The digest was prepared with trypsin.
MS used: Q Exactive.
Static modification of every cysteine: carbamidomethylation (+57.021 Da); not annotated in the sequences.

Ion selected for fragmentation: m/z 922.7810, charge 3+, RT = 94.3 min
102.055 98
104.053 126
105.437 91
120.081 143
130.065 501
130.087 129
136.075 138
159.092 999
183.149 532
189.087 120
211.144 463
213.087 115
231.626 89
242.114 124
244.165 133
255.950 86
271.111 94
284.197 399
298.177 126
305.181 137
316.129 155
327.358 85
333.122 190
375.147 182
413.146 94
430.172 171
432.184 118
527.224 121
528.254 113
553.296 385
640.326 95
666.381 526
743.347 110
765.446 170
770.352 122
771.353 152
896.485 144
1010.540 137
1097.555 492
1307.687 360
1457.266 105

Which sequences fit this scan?
1. WENPLMGWASTADPLSNMVLTFSAK (prob. 99%)

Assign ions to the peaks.
mz,ion
305.181,y3
553.296,y5
666.381,y6
765.446,y7
896.485,y8
1010.540,y9
1097.555,y10
1307.687,y12
316.129,b2
430.172,b3
527.224,b4
771.353,b6
130.087,y1-NH3
413.146,b3-NH3
743.347,a6
183.149,PL-CO internal
189.087,ST internal
211.144,PL internal
213.087,DP internal
298.177,PLS internal
333.122,SNM internal
375.147,MGW internal
102.055,immonium E
104.053,immonium M
120.081,immonium F
159.092,immonium W

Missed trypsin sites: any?
No missed sites.